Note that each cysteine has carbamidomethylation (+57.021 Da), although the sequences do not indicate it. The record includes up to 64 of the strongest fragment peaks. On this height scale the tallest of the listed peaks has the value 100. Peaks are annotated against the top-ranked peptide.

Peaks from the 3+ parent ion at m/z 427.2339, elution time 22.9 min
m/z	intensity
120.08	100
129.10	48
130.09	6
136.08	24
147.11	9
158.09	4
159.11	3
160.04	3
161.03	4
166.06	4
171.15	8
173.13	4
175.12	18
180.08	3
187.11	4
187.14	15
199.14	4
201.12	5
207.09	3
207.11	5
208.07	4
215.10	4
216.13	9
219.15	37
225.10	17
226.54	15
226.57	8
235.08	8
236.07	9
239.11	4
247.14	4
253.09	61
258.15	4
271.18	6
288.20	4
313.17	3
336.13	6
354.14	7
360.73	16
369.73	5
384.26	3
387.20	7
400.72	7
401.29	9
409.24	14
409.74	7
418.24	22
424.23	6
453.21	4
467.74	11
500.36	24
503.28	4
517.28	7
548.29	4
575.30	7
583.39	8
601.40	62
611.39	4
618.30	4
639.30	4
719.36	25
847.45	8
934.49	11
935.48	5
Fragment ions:
y1: 147.11
y4: 503.28
y6: 719.36
y7: 847.45
y7(2+): 424.23
y8(2+): 467.74
y9(2+): 517.28
b2: 247.14
y1-H2O: 129.10
y1-NH3: 130.09
y2-H2O: 258.15
a2: 219.15
imm. F: 120.08
Candidate peptides:
1. FVVSKSEVQEK [99%]
Modified residues: none; Chemical formula: C57H94N14O19; Theoretical neutral mass: 1278.6820 Da; Intensity explained: 35%; Bond coverage: 6 of 10; Protein: Beta sliding clamp (dnaN, A0ABX5QS69); Position in protein: 4-14; Observed mass: 1278.680 Da; Order taken from the database: F1-V2, S6-E7, V8-E10

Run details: Origin (species): Fervidobacterium changbaicum. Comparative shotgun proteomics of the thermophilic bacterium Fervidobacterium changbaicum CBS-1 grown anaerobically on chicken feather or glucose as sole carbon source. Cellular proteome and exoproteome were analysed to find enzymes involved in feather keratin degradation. Experimental condition: strain: CBS-1; genome: CP026721. Proteolytic enzyme: trypsin. Spectra were acquired on Orbitrap Exploris 480.